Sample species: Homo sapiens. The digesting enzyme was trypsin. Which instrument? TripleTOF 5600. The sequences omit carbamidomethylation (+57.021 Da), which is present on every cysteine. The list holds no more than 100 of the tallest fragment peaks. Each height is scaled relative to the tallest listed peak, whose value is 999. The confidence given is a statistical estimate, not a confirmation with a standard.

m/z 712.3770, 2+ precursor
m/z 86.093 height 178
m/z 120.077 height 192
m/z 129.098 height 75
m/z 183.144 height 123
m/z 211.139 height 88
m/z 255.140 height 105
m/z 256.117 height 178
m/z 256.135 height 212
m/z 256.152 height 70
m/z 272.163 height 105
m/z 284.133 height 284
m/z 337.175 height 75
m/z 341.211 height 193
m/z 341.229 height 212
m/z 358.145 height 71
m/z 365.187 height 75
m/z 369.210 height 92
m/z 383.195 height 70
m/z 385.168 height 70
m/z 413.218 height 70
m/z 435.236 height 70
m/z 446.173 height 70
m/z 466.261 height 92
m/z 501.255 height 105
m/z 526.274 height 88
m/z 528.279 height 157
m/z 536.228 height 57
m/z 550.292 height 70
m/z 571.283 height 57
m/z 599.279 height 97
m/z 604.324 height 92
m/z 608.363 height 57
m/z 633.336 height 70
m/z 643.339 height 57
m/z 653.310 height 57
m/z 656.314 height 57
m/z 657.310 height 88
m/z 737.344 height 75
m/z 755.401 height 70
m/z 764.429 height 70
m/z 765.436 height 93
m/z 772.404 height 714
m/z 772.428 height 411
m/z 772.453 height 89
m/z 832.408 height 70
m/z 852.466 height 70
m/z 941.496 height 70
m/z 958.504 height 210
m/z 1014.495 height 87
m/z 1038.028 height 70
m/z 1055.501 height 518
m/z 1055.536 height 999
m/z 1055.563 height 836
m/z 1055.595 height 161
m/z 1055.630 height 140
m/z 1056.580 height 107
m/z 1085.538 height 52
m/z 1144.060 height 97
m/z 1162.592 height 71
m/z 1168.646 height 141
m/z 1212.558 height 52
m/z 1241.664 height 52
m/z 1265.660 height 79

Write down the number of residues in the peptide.
Peptide length = 13 residues.

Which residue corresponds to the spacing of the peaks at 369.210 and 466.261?
The gap amounts to 97.051; the matching residue is proline (P) at residue mass 97.053.

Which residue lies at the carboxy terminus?
Arginine, written R.

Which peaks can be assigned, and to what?
| m/z | ion |
|---|---|
| 86.09 | imm(L/I) |
| 255.14 | y2-NH3 |
| 369.21 | b4 |
| 383.20 | y3-NH3 |
| 466.26 | b5 |
| 528.28 | y9 2+ |
| 604.32 | y5 |
| 633.34 | y11 2+ |
| 656.31 | internal PWPAGF |
| 772.40 | y7 |
| 958.50 | y8 |
| 1055.54 | y9 |
| 1168.65 | y10 |
| 1265.66 | y11 |

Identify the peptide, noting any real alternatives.
- TGPLPWPAGFQPR - firm, 99%

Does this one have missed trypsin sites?
No site was missed.

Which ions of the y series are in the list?
y5, y7, y8, y9, y10 and y11.